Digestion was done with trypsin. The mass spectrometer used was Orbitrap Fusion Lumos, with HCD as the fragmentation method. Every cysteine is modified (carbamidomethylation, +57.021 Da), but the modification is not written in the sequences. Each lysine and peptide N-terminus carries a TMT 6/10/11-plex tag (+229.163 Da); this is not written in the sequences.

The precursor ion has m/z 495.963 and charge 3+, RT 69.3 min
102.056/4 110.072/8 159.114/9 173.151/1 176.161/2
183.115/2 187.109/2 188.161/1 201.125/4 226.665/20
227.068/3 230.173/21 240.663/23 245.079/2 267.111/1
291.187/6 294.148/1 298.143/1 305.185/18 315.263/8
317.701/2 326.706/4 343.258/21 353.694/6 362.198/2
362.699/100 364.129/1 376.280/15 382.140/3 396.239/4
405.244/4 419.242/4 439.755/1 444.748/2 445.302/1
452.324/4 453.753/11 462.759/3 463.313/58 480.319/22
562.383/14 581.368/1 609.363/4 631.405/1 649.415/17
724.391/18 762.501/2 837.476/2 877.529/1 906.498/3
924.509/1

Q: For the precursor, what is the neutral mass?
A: Using (m/z − 1.00728) × 3, the mass is 1484.867 Da.

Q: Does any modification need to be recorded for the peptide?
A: None.

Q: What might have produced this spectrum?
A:
  IHEDLSVSK (99%)

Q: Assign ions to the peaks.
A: 362.699 b4^2+, 463.313 y2, 240.663 b2^2+, 480.319 b2, 230.173 tag ion, 343.258 b1, 305.185 b3^2+, 724.391 b4, 649.415 y4, 376.280 y1, 562.383 y3, 453.753 b6-H2O^2+, 159.114 SV-CO internal, 110.072 imm(H), 315.263 a1, 353.694 b4-H2O^2+, 201.125 LS internal, 419.242 b5^2+, 609.363 b3, 102.056 imm(E), 452.324 a2, 462.759 b6^2+, 227.068 ED-H2O internal, 906.498 b6-H2O, 382.140 HED internal, 245.079 ED internal, 762.501 y5, 183.115 LS-H2O internal, 837.476 b5, 187.109 SV internal, 364.129 HED-H2O internal, 924.509 b6, 631.405 y4-H2O, 267.111 HE internal, 877.529 y6, 445.302 y2-H2O, 581.368 a3

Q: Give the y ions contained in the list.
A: y1, y2, y3, y4, y5 and y6.